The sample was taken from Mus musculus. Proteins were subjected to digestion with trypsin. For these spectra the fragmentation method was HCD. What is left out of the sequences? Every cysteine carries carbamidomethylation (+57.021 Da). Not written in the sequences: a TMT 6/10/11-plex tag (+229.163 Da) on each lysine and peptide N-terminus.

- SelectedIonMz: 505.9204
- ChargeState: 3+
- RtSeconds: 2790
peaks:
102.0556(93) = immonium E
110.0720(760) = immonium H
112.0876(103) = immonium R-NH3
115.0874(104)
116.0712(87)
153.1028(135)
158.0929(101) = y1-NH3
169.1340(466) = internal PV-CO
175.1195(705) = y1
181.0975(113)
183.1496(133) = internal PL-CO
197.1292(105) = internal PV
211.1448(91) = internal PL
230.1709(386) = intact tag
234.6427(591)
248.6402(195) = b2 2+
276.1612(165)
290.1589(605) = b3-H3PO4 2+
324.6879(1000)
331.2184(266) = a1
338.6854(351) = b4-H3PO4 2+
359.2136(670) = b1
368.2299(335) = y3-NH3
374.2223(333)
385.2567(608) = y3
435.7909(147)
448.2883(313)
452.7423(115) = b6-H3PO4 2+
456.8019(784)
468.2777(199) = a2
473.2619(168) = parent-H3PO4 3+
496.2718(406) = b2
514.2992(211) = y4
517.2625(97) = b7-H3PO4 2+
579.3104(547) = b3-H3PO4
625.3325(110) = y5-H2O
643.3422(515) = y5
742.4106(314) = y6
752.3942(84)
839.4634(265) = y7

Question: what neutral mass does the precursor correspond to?
1514.739 Da. Working: subtract the proton mass 1.00728 from the m/z, then multiply by 3.

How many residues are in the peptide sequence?
The peptide has 10 residues.

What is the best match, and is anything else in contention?
EHT[Phospho]PVEEPLR (confidence 99%)

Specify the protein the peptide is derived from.
Calmodulin-regulated spectrin-associated protein 1 (Camsap1, A2AHC3), residues 1200 to 1209.

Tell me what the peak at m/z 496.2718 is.
Ion: b2. m/z: 496.2718. Corresponds to the first 2 residues (EH), charge 1+.